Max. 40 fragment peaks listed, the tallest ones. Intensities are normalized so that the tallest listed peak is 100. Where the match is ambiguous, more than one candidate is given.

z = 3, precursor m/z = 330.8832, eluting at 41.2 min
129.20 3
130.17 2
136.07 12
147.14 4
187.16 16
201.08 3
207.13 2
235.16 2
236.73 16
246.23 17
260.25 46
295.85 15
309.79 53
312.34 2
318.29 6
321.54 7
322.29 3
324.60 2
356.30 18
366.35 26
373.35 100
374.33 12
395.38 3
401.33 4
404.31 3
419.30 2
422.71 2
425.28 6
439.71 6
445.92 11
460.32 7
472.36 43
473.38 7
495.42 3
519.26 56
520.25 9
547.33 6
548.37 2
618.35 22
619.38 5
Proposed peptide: KQVYVLLK - 99%
PTMs: none | Molecular formula: C48H83N11O11 | Matched intensity: 80% | Cleavages seen: 5 of 7 | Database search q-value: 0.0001 | Neutral mass: 989.628 Da | Residues whose order the peaks leave open: K1-V3
Fragment assignments:
136.07: immonium Y
147.14: y1+
187.16: y3++
236.73: y4++
260.25: y2+
309.79: b5++
318.29: y5++
356.30: b3+
366.35: b6++
373.35: y3+
374.33: y3+ isotope
472.36: y4+
473.38: y4+ isotope
519.26: b4+
520.25: b4+ isotope
618.35: b5+
619.38: b5+ isotope

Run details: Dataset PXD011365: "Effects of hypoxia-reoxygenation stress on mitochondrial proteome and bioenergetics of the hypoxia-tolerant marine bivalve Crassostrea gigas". The sample under study is from Magallana gigas. Recorded for this sample: material: gill mitochondria; extract: phosphoprotein-enriched mitochondrial proteins. Protein cleavage by trypsin. Peptides were fragmented with CID. The fragment scans are low resolution (about ±0.5 m/z).